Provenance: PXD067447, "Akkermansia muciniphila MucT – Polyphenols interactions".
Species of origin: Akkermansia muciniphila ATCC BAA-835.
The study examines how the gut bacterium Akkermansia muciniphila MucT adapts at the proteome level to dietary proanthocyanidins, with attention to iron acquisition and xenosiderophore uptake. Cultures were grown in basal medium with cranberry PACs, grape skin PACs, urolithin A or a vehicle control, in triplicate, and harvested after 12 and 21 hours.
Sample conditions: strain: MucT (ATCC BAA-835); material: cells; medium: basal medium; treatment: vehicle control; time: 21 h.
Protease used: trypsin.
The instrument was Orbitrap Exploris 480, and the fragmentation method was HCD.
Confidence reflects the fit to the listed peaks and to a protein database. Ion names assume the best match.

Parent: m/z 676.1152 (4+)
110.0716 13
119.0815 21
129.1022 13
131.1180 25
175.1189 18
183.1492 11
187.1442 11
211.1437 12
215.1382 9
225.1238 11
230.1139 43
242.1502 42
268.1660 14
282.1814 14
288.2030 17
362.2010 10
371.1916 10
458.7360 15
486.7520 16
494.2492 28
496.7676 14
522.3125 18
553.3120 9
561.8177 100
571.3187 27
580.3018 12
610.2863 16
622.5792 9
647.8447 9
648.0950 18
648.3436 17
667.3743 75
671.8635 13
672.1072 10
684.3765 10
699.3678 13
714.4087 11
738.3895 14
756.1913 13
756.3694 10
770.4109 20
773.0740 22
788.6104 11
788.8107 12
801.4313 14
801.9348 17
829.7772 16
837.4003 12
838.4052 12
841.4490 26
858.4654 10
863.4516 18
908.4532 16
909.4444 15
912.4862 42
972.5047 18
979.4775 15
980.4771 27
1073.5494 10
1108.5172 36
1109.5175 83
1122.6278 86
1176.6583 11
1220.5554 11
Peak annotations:
175.1189: y1
738.3895: y6
972.5047: y8
486.7520: y8 2+
1073.5494: y9
714.4087: y12 2+
801.4313: y13 2+
773.0740: y20 3+
829.7772: y22 3+
622.5792: y22 4+
863.4516: y23 3+
647.8447: y23 4+
215.1382: b2
522.3125: b5
458.7360: b9 2+
494.2492: b10 2+
684.3765: b19 3+
268.1660: b3-H2O
187.1442: a2
671.8635: prec-NH3 4+
110.0716: imm(H)
648.0950: y23 4+ iso1
648.3436: y23 4+ iso2
801.9348: y13 2+ iso1
Candidate sequences:
1) ITAVHEAGHAIC[+71.0371]LLKTPHSEPLHR - 0.90
Formula: C119H193N37O33S | Calculated monoisotopic mass: 2700.4282 Da | Bond coverage: 13 of 23 | Protein's organism: Akkermansia muciniphila | Neutral mass: 2700.432 Da | Residues the ladder does not order: A3-V4, E6-H9, L13-K15, P17-H18, E20-H23